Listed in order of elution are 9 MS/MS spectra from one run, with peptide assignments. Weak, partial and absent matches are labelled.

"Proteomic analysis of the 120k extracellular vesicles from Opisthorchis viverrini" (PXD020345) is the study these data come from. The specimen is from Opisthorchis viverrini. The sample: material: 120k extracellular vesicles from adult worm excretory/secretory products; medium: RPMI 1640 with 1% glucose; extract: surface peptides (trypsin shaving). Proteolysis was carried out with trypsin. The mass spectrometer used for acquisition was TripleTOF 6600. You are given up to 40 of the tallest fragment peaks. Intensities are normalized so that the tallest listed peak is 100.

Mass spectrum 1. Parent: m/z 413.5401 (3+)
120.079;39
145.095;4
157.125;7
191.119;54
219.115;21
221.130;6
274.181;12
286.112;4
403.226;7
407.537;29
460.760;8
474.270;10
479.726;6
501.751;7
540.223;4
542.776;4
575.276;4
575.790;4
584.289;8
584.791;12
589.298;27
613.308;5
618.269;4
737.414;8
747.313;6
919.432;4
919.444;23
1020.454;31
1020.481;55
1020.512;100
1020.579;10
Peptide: AFTSDKDAEVR (leaning)
Interpreted peaks: 120.079 Imm-F, 191.119 a2, 219.115 b2, 403.226 y3, 407.537 prec-H2O 3+, 474.270 y4, 501.751 y9-H2O 2+, 575.276 y10-H2O 2+, 584.289 y10 2+, 589.298 y5, 919.444 y8, 1020.481 y9

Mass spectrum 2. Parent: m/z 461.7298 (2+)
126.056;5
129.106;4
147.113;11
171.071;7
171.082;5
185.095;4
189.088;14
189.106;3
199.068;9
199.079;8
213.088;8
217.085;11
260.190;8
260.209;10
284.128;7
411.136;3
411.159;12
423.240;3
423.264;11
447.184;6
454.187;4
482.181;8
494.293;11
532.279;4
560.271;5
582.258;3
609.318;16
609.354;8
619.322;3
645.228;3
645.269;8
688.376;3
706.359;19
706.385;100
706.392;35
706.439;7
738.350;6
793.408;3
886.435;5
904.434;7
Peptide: ESPDAYLK (fairly confident)
Mods: none | Protein: Calpain family cysteine protease (T265_14214, A0A074ZHY8) | Organism: Opisthorchis viverrini
Interpreted peaks: 147.113 y1, 185.095 SP internal, 189.088 a2, 199.068 b2-H2O, 213.088 PD internal, 217.085 b2, 411.159 b4-H2O, 423.264 y3, 482.181 b5-H2O, 494.293 y4, 560.271 PDAYL internal, 609.318 y5, 688.376 y6-H2O, 706.385 y6, 793.408 y7

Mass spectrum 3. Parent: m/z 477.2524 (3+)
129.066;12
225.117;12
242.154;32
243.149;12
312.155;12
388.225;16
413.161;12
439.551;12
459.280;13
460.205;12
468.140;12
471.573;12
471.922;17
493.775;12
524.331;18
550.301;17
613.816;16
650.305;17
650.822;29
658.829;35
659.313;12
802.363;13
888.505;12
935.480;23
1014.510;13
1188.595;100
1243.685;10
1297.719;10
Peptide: LQDSVEAYHIVR (leaning)
Interpreted peaks: 242.154 b2, 471.573 prec-NH3 3+, 493.775 y8 2+, 524.331 y4, 658.829 y11 2+, 1188.595 y10

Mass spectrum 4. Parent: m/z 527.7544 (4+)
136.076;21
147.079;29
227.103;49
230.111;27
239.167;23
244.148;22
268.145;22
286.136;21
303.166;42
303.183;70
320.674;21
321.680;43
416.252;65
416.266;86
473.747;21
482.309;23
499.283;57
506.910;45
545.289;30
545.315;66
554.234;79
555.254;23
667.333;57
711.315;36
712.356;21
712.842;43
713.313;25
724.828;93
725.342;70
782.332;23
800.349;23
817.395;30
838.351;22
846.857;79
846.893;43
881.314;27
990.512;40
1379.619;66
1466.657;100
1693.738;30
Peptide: MGHDLIQEGHFNSPEIGAR (fairly confident)
Mods: none | Protein: Uncharacterized protein (T265_13055, A0A075AI56) | Organism: Opisthorchis viverrini
Interpreted peaks: 227.103 PE internal, 303.183 y3, 321.680 y6 2+, 416.266 y4, 545.315 y5, 554.234 b5, 667.333 b6, 712.356 y7-NH3, 712.842 y13-NH3 2+, 724.828 b13-H2O 2+, 838.351 b15-NH3 2+, 846.893 b15 2+, 990.512 y9, 1379.619 b12, 1466.657 b13

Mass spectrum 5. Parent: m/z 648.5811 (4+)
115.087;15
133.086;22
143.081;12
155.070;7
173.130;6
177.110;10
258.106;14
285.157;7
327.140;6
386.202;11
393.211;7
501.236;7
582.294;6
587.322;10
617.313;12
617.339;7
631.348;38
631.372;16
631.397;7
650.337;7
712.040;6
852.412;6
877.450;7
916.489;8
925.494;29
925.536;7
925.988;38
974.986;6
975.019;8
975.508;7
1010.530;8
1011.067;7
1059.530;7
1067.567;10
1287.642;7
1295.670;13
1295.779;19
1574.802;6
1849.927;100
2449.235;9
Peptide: AADSLNAVPSLHKLDFEEQHLEK (fairly confident)
Mods: none
Interpreted peaks: 115.087 a2, 143.081 b2, 258.106 b3, 285.157 NAV internal, 386.202 SLNA internal, 617.313 y15 3+, 650.337 y16 3+, 712.040 y18 3+, 916.489 y15-H2O 2+, 925.494 y15 2+, 925.988 y15 2+ iso1, 975.019 y16 2+, 1010.530 y17 2+, 1059.530 y8, 1067.567 y18 2+, 1287.642 y10, 1849.927 y15, 2449.235 y21

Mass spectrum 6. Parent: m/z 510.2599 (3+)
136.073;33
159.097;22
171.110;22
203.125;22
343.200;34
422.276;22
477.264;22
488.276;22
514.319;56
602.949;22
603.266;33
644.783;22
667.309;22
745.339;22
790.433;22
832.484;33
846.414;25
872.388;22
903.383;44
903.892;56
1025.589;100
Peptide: no reliable match

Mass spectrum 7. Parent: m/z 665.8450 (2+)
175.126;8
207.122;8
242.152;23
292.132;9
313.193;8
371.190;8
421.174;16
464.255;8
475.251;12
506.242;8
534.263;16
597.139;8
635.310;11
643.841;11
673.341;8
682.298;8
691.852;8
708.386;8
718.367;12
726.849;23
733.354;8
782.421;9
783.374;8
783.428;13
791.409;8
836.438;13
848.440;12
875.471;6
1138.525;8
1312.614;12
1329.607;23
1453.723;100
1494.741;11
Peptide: unassigned

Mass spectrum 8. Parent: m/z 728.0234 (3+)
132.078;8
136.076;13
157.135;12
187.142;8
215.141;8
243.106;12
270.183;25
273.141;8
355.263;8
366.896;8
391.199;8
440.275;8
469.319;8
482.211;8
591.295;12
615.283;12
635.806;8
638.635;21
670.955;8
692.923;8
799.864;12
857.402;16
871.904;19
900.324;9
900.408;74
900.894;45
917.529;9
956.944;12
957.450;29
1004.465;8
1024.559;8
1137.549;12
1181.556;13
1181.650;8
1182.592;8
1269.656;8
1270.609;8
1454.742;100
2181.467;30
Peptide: VGIIGGSGMNDPNILEHSSER (fairly confident)
Mods: none | Protein: S-methyl-5'-thioadenosine phosphorylase (T265_02922, A0A074ZUC0) | Organism: Opisthorchis viverrini
Interpreted peaks: 270.183 b3, 391.199 y3, 591.295 y10 2+, 615.283 y5, 799.864 y14 2+, 857.402 y7, 871.904 y16 2+, 900.408 y17 2+, 956.944 y18 2+, 1004.465 b20 2+

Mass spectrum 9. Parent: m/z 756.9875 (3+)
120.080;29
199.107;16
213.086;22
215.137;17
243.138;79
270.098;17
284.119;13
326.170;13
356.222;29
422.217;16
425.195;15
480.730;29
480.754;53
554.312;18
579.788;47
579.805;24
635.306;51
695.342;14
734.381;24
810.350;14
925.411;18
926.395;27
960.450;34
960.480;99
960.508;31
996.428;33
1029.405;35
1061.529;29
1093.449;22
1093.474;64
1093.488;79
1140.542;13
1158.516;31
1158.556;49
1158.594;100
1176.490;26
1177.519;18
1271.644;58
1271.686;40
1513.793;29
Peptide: EGTVWEDPDFPADDSSVGMSK (fairly confident)
Mods: none
Interpreted peaks: 120.080 Imm-F, 695.342 y7, 925.411 y9, 996.428 y10, 1029.405 b9, 1093.488 y11, 1176.490 b10